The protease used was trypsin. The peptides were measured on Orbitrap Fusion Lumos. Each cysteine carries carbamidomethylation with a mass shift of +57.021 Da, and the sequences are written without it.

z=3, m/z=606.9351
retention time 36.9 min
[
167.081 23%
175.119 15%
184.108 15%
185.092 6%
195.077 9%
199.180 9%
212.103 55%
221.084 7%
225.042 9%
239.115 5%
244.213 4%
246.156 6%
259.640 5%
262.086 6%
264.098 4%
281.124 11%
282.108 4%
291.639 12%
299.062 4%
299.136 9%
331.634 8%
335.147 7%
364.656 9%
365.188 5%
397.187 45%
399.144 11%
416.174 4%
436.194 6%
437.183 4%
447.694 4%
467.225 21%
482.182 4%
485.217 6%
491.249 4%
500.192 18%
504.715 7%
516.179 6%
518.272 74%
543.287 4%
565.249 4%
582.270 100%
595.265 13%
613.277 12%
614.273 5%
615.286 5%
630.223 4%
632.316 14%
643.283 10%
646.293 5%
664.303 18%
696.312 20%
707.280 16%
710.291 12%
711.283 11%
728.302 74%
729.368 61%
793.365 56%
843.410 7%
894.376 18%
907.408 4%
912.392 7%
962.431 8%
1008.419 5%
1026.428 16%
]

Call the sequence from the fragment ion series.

The neutral mass calculated from the precursor m/z 606.9351 and charge 3+ is 1817.783 Da.

Reading from the C-terminal end, the y series starts at water plus a proton (19.018):
y1 175.119: +156.101 = R
y3 485.217: +310.098 = perhaps M(+15.99) + Y (order unknown)
y4 582.270: +97.053 = P
y5 696.312: +114.042 = N
y6 793.365: +97.053 = P
y7 907.408: +114.043 = N
Between the last y ion and the whole peptide (MH+): 911.38 = an unassigned stretch

b ions: N-terminus first, starting mass one proton (1.007):
b2 262.086: +261.079 = perhaps C(+57.02) + T, or M(+15.99) + N (order unknown)
b3 399.144: +137.058 = H
b4 500.192: +101.048 = T
b5 613.277: +113.085 = L/I
b6 728.302: +115.025 = D
b8 912.392: +184.090 = perhaps P + S (order unknown)
b9 1026.428: +114.036 = N

That gives {261.079}HTLD{184.090}NPNP{310.098}R; these steps do not settle the rest. L stands for leucine or isoleucine, which have the same mass.

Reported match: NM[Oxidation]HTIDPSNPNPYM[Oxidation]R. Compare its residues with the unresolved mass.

The gap of 261.079 is NM[Oxidation], calculated 261.078.
The gap of 184.090 is PS, calculated 184.085.
The gap of 310.098 is YM[Oxidation], calculated 310.099.
Total: 1817.783 Da calculated, 1817.783 Da from the precursor.

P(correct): 0.99
Fragment matches: 175.119 = y1 +R; 485.217 = y3 +YM[Oxidation]; 582.270 = y4 +P; 291.639 = y4++; 696.312 = y5 +N; 793.365 = y6 +P; 397.187 = y6++; 907.408 = y7 +N; 262.086 = b2 +NM[Oxidation]; 399.144 = b3 +H; 500.192 = b4 +T; 613.277 = b5 +I; 728.302 = b6 +D; 364.656 = b6++; 912.392 = b8 +PS; 1026.428 = b9 +N; 518.272 = y4-CH4SO; 565.249 = y4-NH3; 259.640 = y4-CH4SO++; 632.316 = y5-CH4SO; 729.368 = y6-CH4SO; 365.188 = y6-CH4SO++; 843.410 = y7-CH4SO; 335.147 = b3-CH4SO; 436.194 = b4-CH4SO; 482.182 = b4-H2O; 595.265 = b5-H2O; 664.303 = b6-CH4SO; 710.291 = b6-H2O; 711.283 = b6-NH3; 894.376 = b8-H2O; 447.694 = b8-H2O++; 962.431 = b9-CH4SO; 1008.419 = b9-H2O; 504.715 = b9-H2O++; 167.081 = int PS-H2O; 184.108 = int NP-CO; 185.092 = int PS; 212.103 = int NP; 239.115 = int HT; 281.124 = int PSN-H2O; 299.136 = int PSN; 467.225 = int HTID